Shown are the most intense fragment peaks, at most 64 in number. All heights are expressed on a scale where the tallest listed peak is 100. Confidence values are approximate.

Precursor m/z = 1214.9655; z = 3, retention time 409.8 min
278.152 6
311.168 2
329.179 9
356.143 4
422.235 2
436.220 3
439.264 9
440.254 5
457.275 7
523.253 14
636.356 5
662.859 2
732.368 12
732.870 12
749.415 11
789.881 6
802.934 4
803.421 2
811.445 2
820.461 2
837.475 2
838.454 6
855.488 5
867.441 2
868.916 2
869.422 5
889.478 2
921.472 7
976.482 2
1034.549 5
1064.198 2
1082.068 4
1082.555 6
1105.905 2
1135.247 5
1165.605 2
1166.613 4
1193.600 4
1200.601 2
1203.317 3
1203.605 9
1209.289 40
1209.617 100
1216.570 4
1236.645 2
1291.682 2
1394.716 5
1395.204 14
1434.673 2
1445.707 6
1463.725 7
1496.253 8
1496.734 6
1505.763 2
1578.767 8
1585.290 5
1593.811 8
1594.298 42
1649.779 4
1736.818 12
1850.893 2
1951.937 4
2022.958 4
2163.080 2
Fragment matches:
  278.152 y2
  311.168 b3-18
  329.179 b3
  356.143 int(PEE)
  436.220 y4
  439.264 b4-18
  440.254 b4-17
  457.275 b4
  523.253 y5
  636.356 b6-17
  732.368 y14^2
  732.870 y14^2 iso1
  749.415 y7
  789.881 y15^2
  802.934 b15-17^2
  811.445 b15^2
  837.475 b8-18
  838.454 b8-17
  855.488 b8
  868.916 y17^2
  921.472 y9
  1034.549 y10
  1082.068 b21-17^2
  1193.600 b11-17
  1209.289 precursor-17^3
  1209.617 precursor-17^3 iso1
  1291.682 y12
  1394.716 y27^2
  1445.707 y14-18
  1463.725 y14
  1505.763 b14-17
  1578.767 y15
  1585.290 y31-17^2
  1593.811 y31^2
  1649.779 y16
  1736.818 y17
  2163.080 b21-17
Sequence: QLSKPVTTPEEIAQVATISAN[Deamidated]GDKEIGDLISSAMK (prob. 0.90)
Modified residues: deamidation on N21; Calculated mass: 3641.8710 Da; Precursor error: +1.0 ppm; Bond coverage: 15 of 34; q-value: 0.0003

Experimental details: The analysed material came from Trichoplax sp. H2. Protein cleavage by trypsin. How were the spectra acquired? On Q Exactive, using HCD.